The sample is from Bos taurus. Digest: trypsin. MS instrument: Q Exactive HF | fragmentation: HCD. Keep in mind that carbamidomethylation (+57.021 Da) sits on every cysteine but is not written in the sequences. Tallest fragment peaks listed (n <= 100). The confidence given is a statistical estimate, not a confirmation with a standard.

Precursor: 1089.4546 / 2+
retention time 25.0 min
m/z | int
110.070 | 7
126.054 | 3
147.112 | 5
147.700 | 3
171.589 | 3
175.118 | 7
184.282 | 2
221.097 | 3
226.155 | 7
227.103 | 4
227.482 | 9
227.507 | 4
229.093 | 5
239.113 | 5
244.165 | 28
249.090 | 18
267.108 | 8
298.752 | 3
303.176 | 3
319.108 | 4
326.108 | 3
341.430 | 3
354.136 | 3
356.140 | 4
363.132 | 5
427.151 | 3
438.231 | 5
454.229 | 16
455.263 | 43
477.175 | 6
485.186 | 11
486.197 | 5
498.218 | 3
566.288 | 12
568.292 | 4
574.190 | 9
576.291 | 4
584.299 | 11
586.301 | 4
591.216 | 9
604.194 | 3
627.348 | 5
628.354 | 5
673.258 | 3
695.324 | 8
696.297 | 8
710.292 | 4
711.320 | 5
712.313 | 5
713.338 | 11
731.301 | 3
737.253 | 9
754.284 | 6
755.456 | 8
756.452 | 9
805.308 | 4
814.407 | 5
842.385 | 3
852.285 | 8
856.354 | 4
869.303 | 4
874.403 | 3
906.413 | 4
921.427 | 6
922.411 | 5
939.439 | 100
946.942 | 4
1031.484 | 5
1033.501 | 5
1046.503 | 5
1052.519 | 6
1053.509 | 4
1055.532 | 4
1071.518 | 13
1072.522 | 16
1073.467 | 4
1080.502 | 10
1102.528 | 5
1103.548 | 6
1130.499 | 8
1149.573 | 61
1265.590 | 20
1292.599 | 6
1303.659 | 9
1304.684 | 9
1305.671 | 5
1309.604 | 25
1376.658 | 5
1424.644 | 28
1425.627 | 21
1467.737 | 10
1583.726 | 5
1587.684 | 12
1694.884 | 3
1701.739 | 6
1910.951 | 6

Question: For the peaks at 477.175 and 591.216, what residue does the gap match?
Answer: The gap equals 114.041 and corresponds to asparagine (N), which has a residue mass of 114.043.

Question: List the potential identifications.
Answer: M[Oxidation]TNNNYDCPLPEEEPNPK
Estimated probability: 99%

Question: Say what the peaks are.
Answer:
147.112 → y1
221.097 → a2
226.155 → y2-H2O
227.103 → internal PE
229.093 → internal NN
244.165 → y2
249.090 → b2
363.132 → b3
438.231 → y4-NH3
455.263 → y4
477.175 → b4
485.186 → internal PEEE
486.197 → internal DCPL
566.288 → y5-H2O
574.190 → b5-NH3
584.299 → y5
591.216 → b5
695.324 → y6-H2O
713.338 → y6
737.253 → b6-NH3
754.284 → b6
805.308 → b7-CH4SO
842.385 → y7
852.285 → b7-NH3
869.303 → b7
921.427 → y8-H2O
922.411 → y8-NH3
939.439 → y8
1052.519 → y9
1149.573 → y10
1292.599 → y11-NH3
1309.604 → y11
1424.644 → y12
1587.684 → y13
1701.739 → y14